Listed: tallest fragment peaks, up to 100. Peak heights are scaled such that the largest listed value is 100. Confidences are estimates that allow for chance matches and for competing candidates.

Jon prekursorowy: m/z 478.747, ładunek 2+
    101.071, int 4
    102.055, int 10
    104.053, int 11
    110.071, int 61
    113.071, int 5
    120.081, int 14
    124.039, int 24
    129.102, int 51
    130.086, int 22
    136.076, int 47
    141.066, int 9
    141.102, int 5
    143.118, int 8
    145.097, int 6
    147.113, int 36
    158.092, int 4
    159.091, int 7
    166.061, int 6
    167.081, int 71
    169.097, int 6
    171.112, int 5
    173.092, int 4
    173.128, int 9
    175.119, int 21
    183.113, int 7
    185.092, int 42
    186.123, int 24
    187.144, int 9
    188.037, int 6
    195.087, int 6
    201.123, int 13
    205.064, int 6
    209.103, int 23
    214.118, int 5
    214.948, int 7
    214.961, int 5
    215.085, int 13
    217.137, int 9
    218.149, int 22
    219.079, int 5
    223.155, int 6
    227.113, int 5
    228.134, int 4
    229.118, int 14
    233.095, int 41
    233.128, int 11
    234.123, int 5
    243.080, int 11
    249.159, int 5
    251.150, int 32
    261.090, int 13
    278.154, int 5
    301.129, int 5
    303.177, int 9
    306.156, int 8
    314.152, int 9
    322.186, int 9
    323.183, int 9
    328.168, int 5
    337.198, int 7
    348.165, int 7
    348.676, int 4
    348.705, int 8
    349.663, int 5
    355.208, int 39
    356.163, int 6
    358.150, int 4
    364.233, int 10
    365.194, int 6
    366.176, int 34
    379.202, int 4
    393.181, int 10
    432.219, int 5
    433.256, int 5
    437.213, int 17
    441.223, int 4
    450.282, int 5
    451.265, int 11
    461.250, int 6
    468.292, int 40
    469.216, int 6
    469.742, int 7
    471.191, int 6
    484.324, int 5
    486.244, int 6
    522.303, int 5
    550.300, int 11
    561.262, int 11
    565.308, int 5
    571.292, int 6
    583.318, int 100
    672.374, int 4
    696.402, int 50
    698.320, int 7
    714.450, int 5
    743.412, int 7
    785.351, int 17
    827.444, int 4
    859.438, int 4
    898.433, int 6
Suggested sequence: EMIDLHAK 0.99
Modified residues: none
Chemical formula: C41H69N11O13S
Calculated monoisotopic mass: 955.4797 Da
Matched intensity: 47%
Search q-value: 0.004
Observed mass: 955.479 Da
Order not shown by the fragments: none
Fragment annotation: 102.055 = a1 | 104.053 = immonium M | 110.071 = immonium H | 129.102 = y1-H2O | 130.086 = y1-NH3 | 147.113 = y1 | 201.123 = y2-NH3 | 218.149 = y2 | 233.095 = a2 | 243.080 = b2-H2O | 261.090 = b2 | 322.186 = internal LHA | 337.198 = y3-H2O | 348.705 = y6^2 | 355.208 = y3 | 356.163 = b3-H2O | 366.176 = internal DLH | 437.213 = internal DLHA | 450.282 = y4-H2O | 451.265 = y4-NH3 | 468.292 = y4 | 469.742 = precursor-H2O^2 | 471.191 = b4-H2O | 565.308 = y5-H2O | 583.318 = y5 | 696.402 = y6 | 827.444 = y7

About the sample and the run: Recorded for this sample: organism: microbial mat metagenome (Epsilon- and Gammaproteobacteria); material: filamentous microbial biofilm; setting: shallow-water marine gas vent, about 3 m depth; extract: total protein, Laemmli buffer and urea, in-gel trypsin digest; method: label-free nanoLC-MS/MS, C18, Q Exactive HF, data-dependent acquisition. Proteolysis: trypsin.